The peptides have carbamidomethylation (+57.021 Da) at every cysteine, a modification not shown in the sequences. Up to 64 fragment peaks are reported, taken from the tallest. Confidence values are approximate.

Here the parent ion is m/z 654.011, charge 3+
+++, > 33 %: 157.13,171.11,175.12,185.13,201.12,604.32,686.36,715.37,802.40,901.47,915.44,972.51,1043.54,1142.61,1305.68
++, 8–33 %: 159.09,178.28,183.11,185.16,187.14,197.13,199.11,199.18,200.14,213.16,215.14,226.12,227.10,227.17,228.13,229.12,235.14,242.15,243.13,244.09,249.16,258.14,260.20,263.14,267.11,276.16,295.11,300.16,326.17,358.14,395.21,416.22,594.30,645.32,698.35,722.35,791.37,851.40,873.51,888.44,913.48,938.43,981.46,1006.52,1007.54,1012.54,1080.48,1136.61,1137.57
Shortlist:
1. ALDNQLYVAAVSPARDEK - 99%
Modified residues: none; Formula: C85H138N24O29; Calculated mass: 1959.0062 Da; Intensity explained: 40%; Bonds covered: 10 of 17
Fragment assignments: [(157.13, "a2"), (185.13, "b2"), (242.15, "int(VAA)"), (258.14, "y2-H2O"), (276.16, "y2"), (300.16, "b3"), (358.14, "int(DNQ)"), (698.35, "y6-NH3"), (715.37, "y6"), (802.40, "y7"), (888.44, "y16^2"), (901.47, "y8"), (972.51, "y9"), (1043.54, "y10"), (1142.61, "y11"), (1305.68, "y12")]

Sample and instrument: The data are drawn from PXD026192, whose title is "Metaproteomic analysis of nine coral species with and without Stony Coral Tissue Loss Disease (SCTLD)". The enzyme used for digestion was trypsin. The instrument used was Orbitrap Fusion Lumos.